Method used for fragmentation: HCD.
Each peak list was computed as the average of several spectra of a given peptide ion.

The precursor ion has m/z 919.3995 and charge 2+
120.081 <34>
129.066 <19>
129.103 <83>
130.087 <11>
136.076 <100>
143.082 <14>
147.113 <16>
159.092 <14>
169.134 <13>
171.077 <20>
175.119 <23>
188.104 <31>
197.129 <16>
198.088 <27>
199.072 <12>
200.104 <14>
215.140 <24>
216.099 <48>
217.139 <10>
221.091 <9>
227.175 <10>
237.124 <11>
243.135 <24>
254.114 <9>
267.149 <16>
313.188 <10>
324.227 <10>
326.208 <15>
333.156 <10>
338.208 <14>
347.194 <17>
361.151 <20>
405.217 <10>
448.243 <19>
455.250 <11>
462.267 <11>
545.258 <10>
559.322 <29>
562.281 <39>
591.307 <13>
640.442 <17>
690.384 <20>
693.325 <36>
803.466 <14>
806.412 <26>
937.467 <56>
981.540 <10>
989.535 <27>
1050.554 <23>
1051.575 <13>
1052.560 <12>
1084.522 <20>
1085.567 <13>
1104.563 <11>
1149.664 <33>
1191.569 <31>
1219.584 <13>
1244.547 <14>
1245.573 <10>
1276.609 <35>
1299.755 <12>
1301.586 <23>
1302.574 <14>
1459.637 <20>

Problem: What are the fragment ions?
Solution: 147.113 [y1 +K], 347.194 [y3 +GE(me)], 448.243 [y4 +T], 562.281 [y5 +N], 693.325 [y6 +M], 806.412 [y7 +L], 937.467 [y8 +M], 1084.522 [y9 +F], 1244.547 [y10 +C(cam)], 1301.586 [y11 +G], 1459.637 [y13 +GT], 216.099 [b2 +NT], 129.103 [y1-H2O], 130.087 [y1-NH3], 545.258 [y5-NH3], 198.088 [b2-H2O], 199.072 [b2-NH3], 361.151 [b3-H2O], 188.104 [a2], 221.091 [internal-YG], 120.081 [imm F], 136.076 [imm Y], 1302.574 [y11 isotope]

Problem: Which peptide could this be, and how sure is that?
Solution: {"NTYGTGC(cam)FMLMNTGE(me)K": "high"}

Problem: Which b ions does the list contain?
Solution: b2.

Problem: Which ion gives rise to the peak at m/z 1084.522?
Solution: The ion y9 accounts for m/z 1084.522: the last 9 residues (FMLMNTGEK), charge 1+.

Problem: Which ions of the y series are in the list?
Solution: y1, y3, y4, y5, y6, y7, y8, y9, y10, y11 and y13.

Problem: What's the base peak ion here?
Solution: For m/z 136.076, the assignment is imm Y: the immonium ion of tyrosine.